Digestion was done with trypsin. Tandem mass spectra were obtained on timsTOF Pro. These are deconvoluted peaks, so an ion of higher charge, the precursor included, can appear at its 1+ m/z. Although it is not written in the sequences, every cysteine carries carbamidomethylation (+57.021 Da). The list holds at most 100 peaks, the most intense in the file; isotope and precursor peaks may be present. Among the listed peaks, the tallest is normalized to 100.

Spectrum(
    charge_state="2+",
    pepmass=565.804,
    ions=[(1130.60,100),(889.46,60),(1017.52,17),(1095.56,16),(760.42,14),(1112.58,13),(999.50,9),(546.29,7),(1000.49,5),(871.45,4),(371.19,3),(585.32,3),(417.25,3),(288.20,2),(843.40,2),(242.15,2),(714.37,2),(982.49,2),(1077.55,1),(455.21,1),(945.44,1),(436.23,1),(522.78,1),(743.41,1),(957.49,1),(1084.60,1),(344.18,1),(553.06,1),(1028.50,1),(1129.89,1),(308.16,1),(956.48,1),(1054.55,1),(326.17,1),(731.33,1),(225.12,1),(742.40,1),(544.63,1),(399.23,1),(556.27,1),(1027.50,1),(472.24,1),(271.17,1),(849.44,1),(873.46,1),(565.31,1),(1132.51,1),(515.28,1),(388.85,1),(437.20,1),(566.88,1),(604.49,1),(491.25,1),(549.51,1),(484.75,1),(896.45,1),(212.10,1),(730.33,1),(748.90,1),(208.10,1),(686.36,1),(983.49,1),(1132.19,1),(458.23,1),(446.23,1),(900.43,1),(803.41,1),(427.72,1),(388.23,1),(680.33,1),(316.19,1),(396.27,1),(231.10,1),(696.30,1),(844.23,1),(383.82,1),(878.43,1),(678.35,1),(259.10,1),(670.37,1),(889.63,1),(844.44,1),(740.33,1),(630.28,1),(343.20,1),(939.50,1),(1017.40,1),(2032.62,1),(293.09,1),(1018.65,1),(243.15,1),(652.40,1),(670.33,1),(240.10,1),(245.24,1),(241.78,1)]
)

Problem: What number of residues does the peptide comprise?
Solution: 8 residues.

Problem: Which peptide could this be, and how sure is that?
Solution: LQEK[hydroxyisobutyryl]EELR - very likely

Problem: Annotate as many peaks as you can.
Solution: y2 at 288.20; y3 at 417.25; y4 at 546.29; y5 at 760.42; y6 at 889.46; y7 at 1017.52; b2 at 242.15; b3 at 371.19; b4 at 585.32; b5 at 714.37; b6 at 843.40; b7 at 956.48; y2-NH3 at 271.17; y3-H2O at 399.23; y5-H2O at 742.40; y6-H2O at 871.45; y6-H2O(2+) at 436.23; y7-H2O at 999.50; y7-NH3 at 1000.49; b2-NH3 at 225.12; a3 at 343.20; precursor at 1130.60; EK[hydroxyisobutyryl]-CO internal at 316.19; EK[hydroxyisobutyryl]-H2O internal at 326.17; EK[hydroxyisobutyryl] internal at 344.18; QEK[hydroxyisobutyryl] internal at 472.24

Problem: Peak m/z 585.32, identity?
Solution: For m/z 585.32, the assignment is b4: the first 4 residues (LQEK), charge 1+.

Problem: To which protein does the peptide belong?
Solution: Lamin-B1 (Lmnb1, P14733), residues 31 to 38 (not unique: other genes encoding it, 1).

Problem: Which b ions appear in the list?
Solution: b2, b3, b4, b5, b6 and b7.